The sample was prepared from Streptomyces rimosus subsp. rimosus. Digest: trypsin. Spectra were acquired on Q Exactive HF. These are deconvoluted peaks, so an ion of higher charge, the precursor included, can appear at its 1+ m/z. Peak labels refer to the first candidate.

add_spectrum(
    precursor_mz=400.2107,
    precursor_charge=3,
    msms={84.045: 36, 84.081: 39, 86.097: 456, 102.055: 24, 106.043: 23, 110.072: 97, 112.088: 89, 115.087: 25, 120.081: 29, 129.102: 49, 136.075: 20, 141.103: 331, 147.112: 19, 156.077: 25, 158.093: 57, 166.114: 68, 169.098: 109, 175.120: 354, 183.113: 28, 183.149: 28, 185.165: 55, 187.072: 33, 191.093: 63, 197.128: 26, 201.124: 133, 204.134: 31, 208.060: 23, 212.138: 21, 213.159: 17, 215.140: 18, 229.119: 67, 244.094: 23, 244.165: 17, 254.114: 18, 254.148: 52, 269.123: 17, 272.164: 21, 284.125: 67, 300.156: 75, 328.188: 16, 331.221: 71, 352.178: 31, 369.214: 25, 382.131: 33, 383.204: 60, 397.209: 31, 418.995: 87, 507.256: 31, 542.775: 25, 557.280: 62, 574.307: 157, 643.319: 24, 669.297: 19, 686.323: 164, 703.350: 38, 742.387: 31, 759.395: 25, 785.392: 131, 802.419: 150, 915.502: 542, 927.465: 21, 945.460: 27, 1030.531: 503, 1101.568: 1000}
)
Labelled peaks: 175.120 [y1 +R]; 331.221 [y2 +R]; 166.114 [y2(2+)]; 574.307 [y4 +NE]; 703.350 [y5 +E]; 352.178 [y5(2+)]; 802.419 [y6 +V]; 915.502 [y7 +I]; 1030.531 [y8 +D]; 1101.568 [y9 +A]; 169.098 [b2 +PA]; 284.125 [b3 +D]; 397.209 [b4 +I]; 158.093 [y1-NH3]; 557.280 [y4-NH3]; 686.323 [y5-NH3]; 785.392 [y6-NH3]; 507.256 [y8-NH3(2+)]; 542.775 [y9-NH3(2+)]; 141.103 [a2]; 369.214 [a4]; 185.165 [internal IV-CO]; 187.072 [internal AD]; 201.124 [internal DI-CO]; 213.159 [internal IV]; 229.119 [internal DI]; 244.094 [internal EN]; 300.156 [internal ADI]; 328.188 [internal DIV]; 84.045 [E-H2O immonium]; 86.097 [L/I immonium]; 102.055 [E immonium]; 112.088 [R-NH3 immonium]
Suggested sequence: PADIVENERR
Confidence: 99%
PTMs: none; Error: +0.1 ppm; Share of listed intensity explained: 83%; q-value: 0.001; Protein: Elongation factor Ts (tsf, A0ABY3YYW5); Position in protein: 202-211; Termini: one end was not made by the enzyme; Stretches of unproven order: N7-E8